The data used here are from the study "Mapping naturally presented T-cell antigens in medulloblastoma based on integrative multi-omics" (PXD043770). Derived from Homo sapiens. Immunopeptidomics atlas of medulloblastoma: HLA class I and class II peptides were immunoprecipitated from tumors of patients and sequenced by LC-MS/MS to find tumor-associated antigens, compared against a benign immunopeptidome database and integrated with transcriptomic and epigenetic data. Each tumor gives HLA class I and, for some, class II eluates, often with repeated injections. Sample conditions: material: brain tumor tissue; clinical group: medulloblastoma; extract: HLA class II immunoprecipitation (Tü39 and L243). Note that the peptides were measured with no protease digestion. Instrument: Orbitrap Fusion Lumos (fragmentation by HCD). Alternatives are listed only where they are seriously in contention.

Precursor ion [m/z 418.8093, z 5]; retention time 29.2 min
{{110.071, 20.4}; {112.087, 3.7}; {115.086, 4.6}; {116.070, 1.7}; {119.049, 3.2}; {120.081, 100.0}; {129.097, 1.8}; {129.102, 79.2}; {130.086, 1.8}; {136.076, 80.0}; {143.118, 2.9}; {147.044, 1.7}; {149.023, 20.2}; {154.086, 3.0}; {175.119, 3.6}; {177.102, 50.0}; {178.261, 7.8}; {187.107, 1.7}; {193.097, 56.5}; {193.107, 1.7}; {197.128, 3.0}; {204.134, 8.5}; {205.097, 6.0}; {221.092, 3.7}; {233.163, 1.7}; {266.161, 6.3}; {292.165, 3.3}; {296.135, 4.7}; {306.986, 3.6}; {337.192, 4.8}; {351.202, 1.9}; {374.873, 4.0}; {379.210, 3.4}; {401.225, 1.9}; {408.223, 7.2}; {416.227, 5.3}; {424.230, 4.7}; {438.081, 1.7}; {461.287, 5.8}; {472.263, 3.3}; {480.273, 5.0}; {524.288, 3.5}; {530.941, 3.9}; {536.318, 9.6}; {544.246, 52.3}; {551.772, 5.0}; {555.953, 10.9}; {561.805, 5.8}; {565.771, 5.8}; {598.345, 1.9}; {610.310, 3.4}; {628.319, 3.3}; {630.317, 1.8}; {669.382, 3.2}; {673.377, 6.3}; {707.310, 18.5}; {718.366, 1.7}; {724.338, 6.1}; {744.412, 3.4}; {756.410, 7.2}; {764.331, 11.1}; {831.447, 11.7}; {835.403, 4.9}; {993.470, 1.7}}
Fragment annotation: 110.071 = immonium H, 112.087 = immonium R-17, 120.081 = immonium F, 136.076 = immonium Y, 177.102 = a2, 187.107 = y2-17, 193.097 = internal GY-28, 204.134 = y2, 205.097 = b2, 221.092 = internal GY, 266.161 = internal HK, 292.165 = internal YK, 296.135 = internal SAH, 337.192 = y6^2, 351.202 = y3, 374.873 = y10^3, 408.223 = y4, 416.227 = y8^2, 424.230 = internal KSAH, 461.287 = internal KGFK, 480.273 = y9^2, 536.318 = y5, 555.953 = y16^3, 561.805 = y10^2, 610.310 = y17^3, 673.377 = y6, 744.412 = y7, 831.447 = y8
Interpretation: GFGYGGRASDYKSAHKGFKG
Certainty: confident, 99%
Theoretical neutral mass: 2089.0130 Da | Backbone bonds with an ion: 12 of 19 | Protein match: Myelin basic protein (MBP, P02686) | Residues: 258-277 | Precursor neutral mass: 2089.010 Da | Order not fixed by the main ion series: G1-F2, G5-D10, K19-G20